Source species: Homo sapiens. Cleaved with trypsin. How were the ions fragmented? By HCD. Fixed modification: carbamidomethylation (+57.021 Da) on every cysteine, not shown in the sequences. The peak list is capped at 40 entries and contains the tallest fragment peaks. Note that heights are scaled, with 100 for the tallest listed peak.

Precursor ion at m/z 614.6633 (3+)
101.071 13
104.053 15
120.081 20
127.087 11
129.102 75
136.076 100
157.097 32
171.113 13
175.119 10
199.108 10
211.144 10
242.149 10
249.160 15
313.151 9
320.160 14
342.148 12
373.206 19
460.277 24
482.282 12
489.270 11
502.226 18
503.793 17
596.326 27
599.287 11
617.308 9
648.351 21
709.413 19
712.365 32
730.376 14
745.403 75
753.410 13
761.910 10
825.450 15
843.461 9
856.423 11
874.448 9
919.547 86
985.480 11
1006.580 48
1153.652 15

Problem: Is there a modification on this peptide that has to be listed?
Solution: Yes, the peptide bears carbamylation on the N-terminus.

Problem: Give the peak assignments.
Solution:
m/z 120.081: imm. F
m/z 129.102: a1
m/z 136.076: imm. Y
m/z 157.097: b1
m/z 171.113: internal VA
m/z 175.119: y1
m/z 199.108: internal PT
m/z 211.144: internal PI
m/z 313.151: internal PTN
m/z 320.160: b2
m/z 460.277: y8++
m/z 482.282: y4
m/z 489.270: y13+++
m/z 503.793: y9++
m/z 596.326: y5
m/z 709.413: y6
m/z 761.910: y14++
m/z 919.547: y8
m/z 1006.580: y9
m/z 1153.652: y10

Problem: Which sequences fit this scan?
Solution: [Carbamyl]-LYGPTNFSPIINHVAR (0.99)